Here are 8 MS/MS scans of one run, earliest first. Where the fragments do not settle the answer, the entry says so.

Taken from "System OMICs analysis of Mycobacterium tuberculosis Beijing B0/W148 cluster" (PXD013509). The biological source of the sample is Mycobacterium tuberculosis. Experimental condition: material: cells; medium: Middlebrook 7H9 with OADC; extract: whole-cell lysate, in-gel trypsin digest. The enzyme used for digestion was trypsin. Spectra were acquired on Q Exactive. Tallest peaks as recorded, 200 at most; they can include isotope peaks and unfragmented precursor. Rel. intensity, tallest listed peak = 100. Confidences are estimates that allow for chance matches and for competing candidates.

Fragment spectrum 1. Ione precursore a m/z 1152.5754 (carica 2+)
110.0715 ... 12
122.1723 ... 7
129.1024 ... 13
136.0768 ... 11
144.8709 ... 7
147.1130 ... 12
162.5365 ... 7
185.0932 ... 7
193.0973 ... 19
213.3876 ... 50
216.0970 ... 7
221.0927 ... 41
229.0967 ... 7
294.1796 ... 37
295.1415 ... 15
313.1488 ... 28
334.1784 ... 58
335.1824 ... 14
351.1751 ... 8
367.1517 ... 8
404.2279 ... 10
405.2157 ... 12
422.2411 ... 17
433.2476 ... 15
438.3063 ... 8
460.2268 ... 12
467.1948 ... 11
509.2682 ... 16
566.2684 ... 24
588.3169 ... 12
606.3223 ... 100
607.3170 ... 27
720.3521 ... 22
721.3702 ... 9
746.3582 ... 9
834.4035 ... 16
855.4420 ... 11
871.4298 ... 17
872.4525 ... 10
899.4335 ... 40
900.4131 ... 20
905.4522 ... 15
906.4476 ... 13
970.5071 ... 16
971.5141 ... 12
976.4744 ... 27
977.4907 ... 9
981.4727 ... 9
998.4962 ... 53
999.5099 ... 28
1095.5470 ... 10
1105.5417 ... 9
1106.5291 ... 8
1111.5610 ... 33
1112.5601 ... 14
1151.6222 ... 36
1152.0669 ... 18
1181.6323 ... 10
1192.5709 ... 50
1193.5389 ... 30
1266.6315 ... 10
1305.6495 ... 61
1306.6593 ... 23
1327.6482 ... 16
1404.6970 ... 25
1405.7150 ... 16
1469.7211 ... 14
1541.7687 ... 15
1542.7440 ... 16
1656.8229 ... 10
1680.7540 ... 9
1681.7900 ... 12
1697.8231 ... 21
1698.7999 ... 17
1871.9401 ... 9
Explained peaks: y1 (147.1130), y2 (294.1796), y3 (422.2411), y4 (509.2682), y5 (606.3223), y7 (834.4035), y8 (905.4522), y9 (976.4744), y10 (1105.5417), y11 (1192.5709), y12 (1305.6495), y13 (1404.6970), y14 (1541.7687), b2 (221.0927), b3 (334.1784), b4 (433.2476), b8 (899.4335), b9 (998.4962), b12 (1327.6482), b14 (1469.7211), b16 (1697.8231), y1-H2O (129.1024), y3-H2O (404.2279), y3-NH3 (405.2157), y5-H2O (588.3169), b9-NH3 (981.4727), a2 (193.0973), a9 (970.5071), precursor++ (1152.0669), int. PS (185.0932), int. TN (216.0970), int. PSQ-H2O (295.1415), int. PSQ (313.1488), int. NHV (351.1751), imm. H (110.0715), imm. Y (136.0768), b3 isotope (335.1824), y8 isotope (906.4476), a9 isotope (971.5141), y12 isotope (1306.6593)
Rank 1: GYIVTNNHVISEAANNPSQFK picked at isotope +1
Conf.: 0.99
Other candidates: none close
Elemental formula: C101H155N29O33; Calculated mass: 2302.1342 Da; Intensity explained: 63%; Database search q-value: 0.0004; Neutral mass: 2303.136 Da (M+1 peak)

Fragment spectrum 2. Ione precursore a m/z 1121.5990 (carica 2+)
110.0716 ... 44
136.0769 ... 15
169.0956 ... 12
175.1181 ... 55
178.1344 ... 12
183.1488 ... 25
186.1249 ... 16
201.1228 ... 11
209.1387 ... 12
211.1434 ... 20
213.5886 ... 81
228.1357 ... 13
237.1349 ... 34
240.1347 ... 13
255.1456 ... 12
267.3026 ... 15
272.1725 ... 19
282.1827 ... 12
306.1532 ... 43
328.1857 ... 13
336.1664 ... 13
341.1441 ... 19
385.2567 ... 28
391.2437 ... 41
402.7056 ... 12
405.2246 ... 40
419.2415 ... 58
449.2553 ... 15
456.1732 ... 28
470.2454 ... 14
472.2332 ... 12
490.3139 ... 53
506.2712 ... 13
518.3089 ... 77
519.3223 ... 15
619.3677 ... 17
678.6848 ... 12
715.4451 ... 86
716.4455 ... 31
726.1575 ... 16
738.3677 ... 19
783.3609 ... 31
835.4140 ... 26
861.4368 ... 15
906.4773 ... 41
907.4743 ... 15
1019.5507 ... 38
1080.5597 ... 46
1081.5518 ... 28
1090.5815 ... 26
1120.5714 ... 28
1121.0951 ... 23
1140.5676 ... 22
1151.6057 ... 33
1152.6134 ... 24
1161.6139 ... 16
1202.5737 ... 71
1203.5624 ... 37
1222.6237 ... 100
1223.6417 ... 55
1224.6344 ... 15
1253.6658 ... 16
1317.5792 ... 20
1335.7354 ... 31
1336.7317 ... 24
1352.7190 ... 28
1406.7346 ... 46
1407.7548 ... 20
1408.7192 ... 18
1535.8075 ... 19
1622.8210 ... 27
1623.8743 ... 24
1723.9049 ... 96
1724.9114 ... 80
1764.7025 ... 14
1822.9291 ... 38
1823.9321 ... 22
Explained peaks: y1 (175.1181), y7 (715.4451), y10 (1080.5597), y11 (1151.6057), y12 (1222.6237), y13 (1335.7354), y14 (1406.7346), y15 (1535.8075), y16 (1622.8210), y17 (1723.9049), y18 (1822.9291), b2 (211.1434), b3 (282.1827), b4 (419.2415), b5 (518.3089), b6 (619.3677), b8 (835.4140), b9 (906.4773), b10 (1019.5507), b11 (1090.5815), b12 (1161.6139), a2 (183.1488), a4 (391.2437), a5 (490.3139), precursor++ (1121.0951), int. PA (169.0956), int. VT (201.1228), int. HV-CO (209.1387), int. AGV (228.1357), int. HV (237.1349), int. PAH (306.1532), int. PAHV (405.2246), int. PAHVT (506.2712), imm. H (110.0716), imm. Y (136.0769), y7 isotope (716.4455), b9 isotope (907.4743), y11 isotope (1152.6134), y13 isotope (1336.7317), y17 isotope (1724.9114), y18 isotope (1823.9321)
Rank 1: LPAHVTSEAIAASYDAGVLTVR picked at isotope +1
Conf.: 0.99
Other candidates: none close
Elemental formula: C99H161N27O32; Calculated mass: 2240.1801 Da; Intensity explained: 64%; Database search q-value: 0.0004; Neutral mass: 2241.183 Da (M+1 peak)

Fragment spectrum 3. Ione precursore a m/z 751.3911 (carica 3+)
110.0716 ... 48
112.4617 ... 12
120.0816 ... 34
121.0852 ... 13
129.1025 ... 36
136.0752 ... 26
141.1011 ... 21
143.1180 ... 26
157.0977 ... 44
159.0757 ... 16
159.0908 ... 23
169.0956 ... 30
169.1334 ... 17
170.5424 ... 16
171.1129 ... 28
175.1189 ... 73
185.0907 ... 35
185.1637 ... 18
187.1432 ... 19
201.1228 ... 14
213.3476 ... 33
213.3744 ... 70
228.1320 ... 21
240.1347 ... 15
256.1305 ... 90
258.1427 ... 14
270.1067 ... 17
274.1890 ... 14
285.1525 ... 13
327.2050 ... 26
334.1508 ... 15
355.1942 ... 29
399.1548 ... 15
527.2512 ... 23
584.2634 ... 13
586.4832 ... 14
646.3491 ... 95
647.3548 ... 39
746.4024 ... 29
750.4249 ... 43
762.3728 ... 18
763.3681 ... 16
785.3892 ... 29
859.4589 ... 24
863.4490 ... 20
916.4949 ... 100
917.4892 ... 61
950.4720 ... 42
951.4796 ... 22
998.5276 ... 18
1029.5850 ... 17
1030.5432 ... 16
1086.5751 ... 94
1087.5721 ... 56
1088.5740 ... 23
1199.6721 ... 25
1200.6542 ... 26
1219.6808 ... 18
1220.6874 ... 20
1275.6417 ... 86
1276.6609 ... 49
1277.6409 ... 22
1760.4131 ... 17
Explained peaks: y1 (175.1189), y2 (274.1890), y6 (746.4024), y11 (1275.6417), y18++ (998.5276), b2 (185.0907), b3 (256.1305), b4 (355.1942), y13-NH3++ (762.3728), a2 (157.0977), a3 (228.1320), a4 (327.2050), imm. H (110.0716), imm. F (120.0816), imm. W (159.0908)
Rank 1: SPAVVSAVQHPAVFDSWAQVR picked at isotope +1
Conf.: 0.75
Other candidates: another sequence or form, probability 0.25
Neutral mass: 2251.151 Da (M+1 peak)

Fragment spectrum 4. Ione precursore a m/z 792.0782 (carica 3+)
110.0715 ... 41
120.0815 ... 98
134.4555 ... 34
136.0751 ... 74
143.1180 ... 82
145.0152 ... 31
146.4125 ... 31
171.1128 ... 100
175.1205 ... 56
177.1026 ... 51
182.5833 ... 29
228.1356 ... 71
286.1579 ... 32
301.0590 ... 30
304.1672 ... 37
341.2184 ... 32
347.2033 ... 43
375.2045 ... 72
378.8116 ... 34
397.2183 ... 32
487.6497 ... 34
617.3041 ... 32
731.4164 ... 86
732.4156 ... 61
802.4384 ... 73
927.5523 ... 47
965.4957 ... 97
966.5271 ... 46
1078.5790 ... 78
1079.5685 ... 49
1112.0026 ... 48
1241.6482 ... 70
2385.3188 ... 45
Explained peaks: y1 (175.1205), y8 (731.4164), y9 (802.4384), y11 (1078.5790), y12 (1241.6482), b2 (171.1128), b3 (228.1356), b4 (375.2045), a2 (143.1180), int. VGF (304.1672), imm. F (120.0815), imm. Y (136.0751), y8 isotope (732.4156)
Rank 1: AVGFVGSSDIAQYIYAGAAATGKR picked at isotope +1
Conf.: 0.90
Other candidates: none close
Elemental formula: C106H165N29O33; Calculated mass: 2372.2125 Da; Intensity explained: 54%; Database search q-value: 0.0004; Neutral mass: 2373.213 Da (M+1 peak)

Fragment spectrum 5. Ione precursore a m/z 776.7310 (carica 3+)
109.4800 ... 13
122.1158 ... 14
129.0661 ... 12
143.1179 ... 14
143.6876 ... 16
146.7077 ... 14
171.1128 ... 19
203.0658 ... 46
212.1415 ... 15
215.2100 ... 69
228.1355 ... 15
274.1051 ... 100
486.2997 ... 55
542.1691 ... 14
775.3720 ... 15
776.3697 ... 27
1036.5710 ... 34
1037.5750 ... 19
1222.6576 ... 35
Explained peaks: y4 (486.2997), y10 (1036.5710), y11 (1222.6576), b2 (203.0658), b3 (274.1051), int. AV-CO (143.1179), int. AV (171.1128), y10 isotope (1037.5750)
Rank 1: SDAVEGTVQFAWGGLSHVPLTR picked at isotope +1
Conf.: 0.60
Other candidates: another sequence or form, probability 0.40
Neutral mass: 2327.171 Da (M+1 peak)

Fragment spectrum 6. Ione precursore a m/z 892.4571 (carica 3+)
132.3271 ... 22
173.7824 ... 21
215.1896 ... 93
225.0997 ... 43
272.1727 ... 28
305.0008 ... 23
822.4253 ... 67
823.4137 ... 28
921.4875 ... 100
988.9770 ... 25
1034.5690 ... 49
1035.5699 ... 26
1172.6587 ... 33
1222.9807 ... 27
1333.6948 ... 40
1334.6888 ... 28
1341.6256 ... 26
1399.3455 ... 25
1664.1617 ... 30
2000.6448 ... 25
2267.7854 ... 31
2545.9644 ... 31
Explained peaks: y2 (272.1727), y7 (822.4253), y8 (921.4875), y9 (1034.5690), b2 (225.0997), b12 (1341.6256), y9 isotope (1035.5699)
Rank 1: SHGIFTEVNQEVGEIIVAEVNHPR picked at isotope +1
Conf.: 0.90
Other candidates: none close
Elemental formula: C117H184N34O38; Calculated mass: 2673.3511 Da; Intensity explained: 41%; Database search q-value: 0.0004; Neutral mass: 2674.349 Da (M+1 peak)

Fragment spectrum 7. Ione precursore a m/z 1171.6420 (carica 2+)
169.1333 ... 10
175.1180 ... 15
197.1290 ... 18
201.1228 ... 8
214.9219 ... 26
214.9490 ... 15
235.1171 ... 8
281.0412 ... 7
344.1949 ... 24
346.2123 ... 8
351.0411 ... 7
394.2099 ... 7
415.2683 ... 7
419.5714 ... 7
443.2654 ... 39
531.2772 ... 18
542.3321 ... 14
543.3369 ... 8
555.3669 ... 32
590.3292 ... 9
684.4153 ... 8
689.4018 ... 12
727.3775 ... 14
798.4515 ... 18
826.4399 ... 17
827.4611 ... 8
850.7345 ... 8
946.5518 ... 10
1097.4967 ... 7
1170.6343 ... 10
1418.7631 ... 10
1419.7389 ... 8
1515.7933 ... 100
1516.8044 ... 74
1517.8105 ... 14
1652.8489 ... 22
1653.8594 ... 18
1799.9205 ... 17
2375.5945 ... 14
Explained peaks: y1 (175.1180), y5 (555.3669), y6 (684.4153), y8 (946.5518), y14 (1418.7631), y15 (1515.7933), y16 (1652.8489), y17 (1799.9205), b2 (197.1290), b4 (443.2654), b5 (542.3321), b6 (689.4018), a2 (169.1333), a4 (415.2683), int. TV (201.1228), int. HP (235.1171), int. PVF (344.1949), int. VFV (346.2123), int. FVF (394.2099), int. PVFVF (590.3292), b5 isotope (543.3369), y15 isotope (1516.8044), y15 2nd isotope (1517.8105), y16 isotope (1653.8594)
Rank 1: VPVFVFHPAGGSTVVYEPLLGR picked at isotope +1
Conf.: 0.90
Other candidates: none close
Elemental formula: C112H169N27O28; Calculated mass: 2340.2630 Da; Intensity explained: 73%; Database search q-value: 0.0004; Neutral mass: 2341.269 Da (M+1 peak)

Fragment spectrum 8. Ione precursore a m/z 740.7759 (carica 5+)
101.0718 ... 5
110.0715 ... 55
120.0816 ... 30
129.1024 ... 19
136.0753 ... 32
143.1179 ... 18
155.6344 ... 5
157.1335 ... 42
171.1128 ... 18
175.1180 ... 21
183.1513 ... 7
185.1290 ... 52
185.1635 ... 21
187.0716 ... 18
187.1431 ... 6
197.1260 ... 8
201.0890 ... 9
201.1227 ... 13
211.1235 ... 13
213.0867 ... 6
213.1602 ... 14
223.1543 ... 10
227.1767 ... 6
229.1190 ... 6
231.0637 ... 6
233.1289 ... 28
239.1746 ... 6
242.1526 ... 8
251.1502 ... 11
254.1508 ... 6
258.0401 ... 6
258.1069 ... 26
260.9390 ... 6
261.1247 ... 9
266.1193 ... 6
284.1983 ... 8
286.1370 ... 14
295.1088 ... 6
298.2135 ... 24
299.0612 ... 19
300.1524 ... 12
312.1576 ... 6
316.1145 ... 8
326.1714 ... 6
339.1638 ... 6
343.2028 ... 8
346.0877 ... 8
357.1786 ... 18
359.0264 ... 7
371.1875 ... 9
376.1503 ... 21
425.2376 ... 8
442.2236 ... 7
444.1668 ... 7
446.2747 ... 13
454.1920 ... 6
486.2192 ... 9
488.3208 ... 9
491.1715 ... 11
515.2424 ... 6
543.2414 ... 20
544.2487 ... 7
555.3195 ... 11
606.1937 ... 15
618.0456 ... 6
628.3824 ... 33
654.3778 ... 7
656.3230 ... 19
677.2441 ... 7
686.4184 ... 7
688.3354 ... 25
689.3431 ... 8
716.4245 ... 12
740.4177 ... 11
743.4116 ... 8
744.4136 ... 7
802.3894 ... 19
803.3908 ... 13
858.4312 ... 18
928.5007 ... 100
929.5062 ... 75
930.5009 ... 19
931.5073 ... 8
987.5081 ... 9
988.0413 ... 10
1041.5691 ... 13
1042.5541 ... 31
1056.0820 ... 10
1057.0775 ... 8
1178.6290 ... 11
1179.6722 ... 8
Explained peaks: y1 (175.1180), y4 (488.3208), y6 (716.4245), y8 (928.5007), y10 (1178.6290), b2 (171.1128), b3 (286.1370), b4 (357.1786), b5 (486.2192), b6 (543.2414), b7 (656.3230), b4-H2O (339.1638), a2 (143.1179), a6 (515.2424), int. ADA (258.1069), int. AVL (284.1983), int. EGI (300.1524), int. PDV (312.1576), int. DAE (316.1145), int. IPD (326.1714), int. DDD (346.0877), int. PYD (376.1503), int. IPDV (425.2376), int. PYDDDA (677.2441), imm. H (110.0715), imm. F (120.0816), imm. Y (136.0753), b6 isotope (544.2487), y8 isotope (929.5062)
Rank 1: VADAEGIPYDDDAFDLVVGHAVLHHIPDVELSLR picked at isotope +2
Conf.: 0.90
Other candidates: none close
Elemental formula: C166H253N43O53; Calculated mass: 3696.8424 Da; Intensity explained: 43%; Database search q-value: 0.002; Neutral mass: 3698.843 Da (M+2 peak)